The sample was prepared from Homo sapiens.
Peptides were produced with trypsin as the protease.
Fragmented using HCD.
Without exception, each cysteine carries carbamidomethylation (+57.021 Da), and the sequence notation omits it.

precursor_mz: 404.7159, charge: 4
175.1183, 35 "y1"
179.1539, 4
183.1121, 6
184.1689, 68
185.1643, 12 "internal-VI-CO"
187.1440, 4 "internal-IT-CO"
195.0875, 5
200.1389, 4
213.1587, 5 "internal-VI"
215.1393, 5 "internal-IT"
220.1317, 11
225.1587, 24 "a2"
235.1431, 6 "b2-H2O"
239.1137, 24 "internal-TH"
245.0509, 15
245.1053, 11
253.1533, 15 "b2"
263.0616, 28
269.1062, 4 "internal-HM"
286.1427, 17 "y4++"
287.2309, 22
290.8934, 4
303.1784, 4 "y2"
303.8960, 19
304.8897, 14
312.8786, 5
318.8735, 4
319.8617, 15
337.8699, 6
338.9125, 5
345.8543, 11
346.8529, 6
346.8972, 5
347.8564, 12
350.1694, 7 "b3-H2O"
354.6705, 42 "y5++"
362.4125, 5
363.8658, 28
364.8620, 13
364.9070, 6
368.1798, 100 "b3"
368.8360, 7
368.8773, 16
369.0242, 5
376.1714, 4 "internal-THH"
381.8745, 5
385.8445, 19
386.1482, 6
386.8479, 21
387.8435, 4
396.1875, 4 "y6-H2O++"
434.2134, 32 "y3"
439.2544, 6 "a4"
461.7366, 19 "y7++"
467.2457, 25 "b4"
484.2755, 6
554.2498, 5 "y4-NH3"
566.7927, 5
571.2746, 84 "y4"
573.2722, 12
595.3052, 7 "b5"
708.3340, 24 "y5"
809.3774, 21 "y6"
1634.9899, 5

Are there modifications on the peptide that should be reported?
Yes. Mods: acetylation on the N-terminus.

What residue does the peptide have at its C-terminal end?
Arginine, symbol R.

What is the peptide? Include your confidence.
[Acetyl]-PIDVQVITHHMQR, probability 0.99

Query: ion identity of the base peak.
mz=368.1798; ion=b3; description=the first 3 residues (PID), charge 1+

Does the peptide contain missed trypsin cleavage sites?
Missed sites: 0.

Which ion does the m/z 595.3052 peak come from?
m/z 595.3052: b5, the first 5 residues (PIDVQ), charge 1+.

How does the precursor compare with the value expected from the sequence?
m/z calculated: 404.7148. Resulting error: +2.7 ppm.